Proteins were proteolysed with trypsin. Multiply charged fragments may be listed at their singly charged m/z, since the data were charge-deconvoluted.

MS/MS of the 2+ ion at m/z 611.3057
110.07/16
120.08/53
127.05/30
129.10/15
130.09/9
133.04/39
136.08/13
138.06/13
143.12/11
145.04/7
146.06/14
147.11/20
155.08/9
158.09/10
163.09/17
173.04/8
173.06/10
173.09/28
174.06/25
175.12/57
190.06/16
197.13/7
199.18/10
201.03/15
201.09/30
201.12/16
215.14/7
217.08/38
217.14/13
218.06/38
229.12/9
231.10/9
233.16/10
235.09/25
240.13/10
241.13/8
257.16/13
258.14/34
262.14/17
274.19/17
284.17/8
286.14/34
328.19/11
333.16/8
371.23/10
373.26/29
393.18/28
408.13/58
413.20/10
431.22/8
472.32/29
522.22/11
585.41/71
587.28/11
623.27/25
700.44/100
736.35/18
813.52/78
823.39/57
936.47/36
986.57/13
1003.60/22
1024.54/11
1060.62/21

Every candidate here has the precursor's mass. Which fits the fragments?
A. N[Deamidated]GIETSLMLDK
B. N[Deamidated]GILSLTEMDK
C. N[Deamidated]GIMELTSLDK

Answer: B
Matched fragment ions of the b and y series: 5 for A, 10 for B and 5 for C.

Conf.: 0.98
Ion assignments: 823.39 is y7, 936.47 is y8, 258.14 is a3, 286.14 is b3, 393.18 is y3, 623.27 is y5, 147.11 is y1, 736.35 is y6, 262.14 is y2, 129.10 is y1-H2O, 522.22 is y4, 173.06 is b2, 371.23 is int GILS, 130.09 is y1-NH3, 431.22 is int SLTE